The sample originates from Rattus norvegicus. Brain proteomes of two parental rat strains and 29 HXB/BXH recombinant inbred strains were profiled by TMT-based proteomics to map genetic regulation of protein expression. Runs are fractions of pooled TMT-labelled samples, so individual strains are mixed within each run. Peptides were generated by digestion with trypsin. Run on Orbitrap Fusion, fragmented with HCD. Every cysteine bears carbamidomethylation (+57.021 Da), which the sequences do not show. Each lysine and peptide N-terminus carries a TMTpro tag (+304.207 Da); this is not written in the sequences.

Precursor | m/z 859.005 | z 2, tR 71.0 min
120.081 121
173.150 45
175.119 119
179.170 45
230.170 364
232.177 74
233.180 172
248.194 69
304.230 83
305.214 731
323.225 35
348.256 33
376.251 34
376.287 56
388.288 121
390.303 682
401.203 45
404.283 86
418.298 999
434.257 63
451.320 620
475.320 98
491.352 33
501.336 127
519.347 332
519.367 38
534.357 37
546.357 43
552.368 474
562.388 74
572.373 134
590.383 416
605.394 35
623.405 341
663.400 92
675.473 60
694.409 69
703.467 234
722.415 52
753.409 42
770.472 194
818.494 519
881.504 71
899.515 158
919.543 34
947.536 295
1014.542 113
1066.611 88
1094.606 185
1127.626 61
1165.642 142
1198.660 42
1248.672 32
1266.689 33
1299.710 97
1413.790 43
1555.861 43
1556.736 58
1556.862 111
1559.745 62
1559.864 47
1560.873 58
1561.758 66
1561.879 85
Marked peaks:
451.320,y1 +K
552.368,y2 +T
623.405,y3 +A
770.472,y4 +F
899.515,y5 +E
1014.542,y6 +D
1127.626,y7 +L
1198.660,y8 +A
1299.710,y9 +T
418.298,b1 +I
519.347,b2 +T
590.383,b3 +A
703.467,b4 +L
818.494,b5 +D
947.536,b6 +E
1094.606,b7 +F
1165.642,b8 +A
1266.689,b9 +T
534.357,y2-H2O
605.394,y3-H2O
881.504,y5-H2O
501.336,b2-H2O
572.373,b3-H2O
1248.672,b9-H2O
390.303,a1
491.352,a2
562.388,a3
675.473,a4
919.543,a6
1066.611,a7
401.203,internal-TALD
120.081,Imm-F
305.214,tag ion
Potential peptides:
- ITALDEFATK: very strong
PTMs: only the fixed ones
Formula: C66[13C]14H131N13[15N]4O23
Intensity explained: 76%
Cleavages seen: 9 of 9
Observed mass: 1715.995 Da